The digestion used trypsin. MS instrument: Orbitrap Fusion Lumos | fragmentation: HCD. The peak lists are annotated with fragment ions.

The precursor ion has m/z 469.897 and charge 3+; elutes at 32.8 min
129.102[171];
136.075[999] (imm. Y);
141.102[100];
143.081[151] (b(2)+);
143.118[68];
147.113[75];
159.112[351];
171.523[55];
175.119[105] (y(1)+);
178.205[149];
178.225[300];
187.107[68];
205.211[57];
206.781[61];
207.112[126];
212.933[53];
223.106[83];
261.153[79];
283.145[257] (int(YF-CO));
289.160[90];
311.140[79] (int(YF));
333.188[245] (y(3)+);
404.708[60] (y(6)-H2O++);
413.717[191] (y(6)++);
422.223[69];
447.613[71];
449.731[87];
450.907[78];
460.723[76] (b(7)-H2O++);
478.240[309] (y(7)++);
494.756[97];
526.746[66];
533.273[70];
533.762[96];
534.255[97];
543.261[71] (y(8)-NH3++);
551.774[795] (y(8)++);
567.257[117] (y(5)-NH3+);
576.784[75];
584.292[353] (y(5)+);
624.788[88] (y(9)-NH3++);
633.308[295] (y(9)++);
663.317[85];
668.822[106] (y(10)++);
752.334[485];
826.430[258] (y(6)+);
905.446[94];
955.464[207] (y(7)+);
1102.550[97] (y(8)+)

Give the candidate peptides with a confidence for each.
1) AAYFEK(gg)NHGTR (confidence 99%)

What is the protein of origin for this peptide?
Pre-mRNA-processing factor 6 (PRPF6, O94906), residues 580 to 590.

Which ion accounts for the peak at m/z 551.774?
That's y(8)++ at m/z 551.774, in other words the last 8 residues (FEKNHGTR), charge 2+.